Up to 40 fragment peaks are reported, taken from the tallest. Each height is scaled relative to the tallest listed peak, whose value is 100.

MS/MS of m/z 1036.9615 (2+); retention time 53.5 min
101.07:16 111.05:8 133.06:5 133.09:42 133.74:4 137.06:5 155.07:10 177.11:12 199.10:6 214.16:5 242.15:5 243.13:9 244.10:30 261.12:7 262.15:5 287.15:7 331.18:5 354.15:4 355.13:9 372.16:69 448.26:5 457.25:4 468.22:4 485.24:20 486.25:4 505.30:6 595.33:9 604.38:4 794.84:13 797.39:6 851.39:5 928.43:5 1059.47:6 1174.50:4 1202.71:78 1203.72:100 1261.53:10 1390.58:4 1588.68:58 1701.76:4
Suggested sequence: DQQLPTESDMMSDFSVSR
Certainty: 99%
Elemental formula: C84H133N23O34S2
Calculated mass: 2071.8827 Da
Bonds covered: 12 of 17
Neutral mass: 2071.908 Da
Order taken from the database: D1-Q2, P5-T6, S12-D13, S15-V16, S17-R18
Annotation: 101.07 (imm Q); 214.16 (int QL-28); 242.15 (int QL); 244.10 (b2); 262.15 (y2); 354.15 (b3-18); 355.13 (b3-17); 372.16 (b3); 448.26 (y4); 457.25 (a4); 485.24 (b4); 595.33 (y5); 794.84 (y14^2); 797.39 (y7); 851.39 (y15^2); 928.43 (y8); 1059.47 (y9); 1174.50 (y10); 1261.53 (y11); 1390.58 (y12); 1588.68 (y14); 1701.76 (y15)

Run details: The sample: material: bacterial cells; medium: meat simulation medium; time: exponential growth phase. Cleavage enzyme: trypsin. The spectra come from Q Exactive HF-X, and fragmentation was by HCD.